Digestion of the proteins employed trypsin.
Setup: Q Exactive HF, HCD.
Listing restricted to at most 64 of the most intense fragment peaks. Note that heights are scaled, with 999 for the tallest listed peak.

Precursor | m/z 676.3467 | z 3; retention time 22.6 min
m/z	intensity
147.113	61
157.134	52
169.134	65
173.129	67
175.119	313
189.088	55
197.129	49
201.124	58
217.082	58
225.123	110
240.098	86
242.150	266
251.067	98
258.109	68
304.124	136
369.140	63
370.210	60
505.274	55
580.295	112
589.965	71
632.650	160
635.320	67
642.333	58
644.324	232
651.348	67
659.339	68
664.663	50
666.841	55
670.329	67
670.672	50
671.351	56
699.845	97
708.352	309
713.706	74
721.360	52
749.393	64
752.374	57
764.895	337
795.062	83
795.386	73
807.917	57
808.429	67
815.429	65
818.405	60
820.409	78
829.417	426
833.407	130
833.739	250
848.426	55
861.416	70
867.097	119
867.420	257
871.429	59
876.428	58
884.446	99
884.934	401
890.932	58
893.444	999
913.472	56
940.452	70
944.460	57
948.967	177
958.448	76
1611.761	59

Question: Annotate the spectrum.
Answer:
y15^2+: 893.44
y14^2+: 829.42
y15-NH3^2+: 884.93
y13^2+: 764.90
y1: 175.12
y12^2+: 708.35
b2: 242.15
y11^2+: 644.32
y16-NH3^2+: 948.97
y10^2+: 580.30
b2-NH3: 225.12
y15-H2O^2+: 884.45
y12-NH3^2+: 699.85
QE-H2O internal: 240.10
y14-H2O^2+: 820.41
QE internal: 258.11
y11-H2O^2+: 635.32
b3: 370.21
prec-NH3^3+: 670.67

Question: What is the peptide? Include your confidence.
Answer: LQQELQQTQDRLANADR - confident

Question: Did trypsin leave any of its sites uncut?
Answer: It contains 1, located after R11.

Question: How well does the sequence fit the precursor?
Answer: The calculated m/z equals 676.3470; accordingly, the error equals -0.4 ppm.

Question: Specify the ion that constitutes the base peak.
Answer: m/z 893.444 = y15^2+; the last 15 residues (QELQQTQDRLANADR), charge 2+.

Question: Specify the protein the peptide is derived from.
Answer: Myosin motor domain-containing protein (pdam_00004233, A0A3M6UH47, Pocillopora damicornis), residues 1751 to 1767.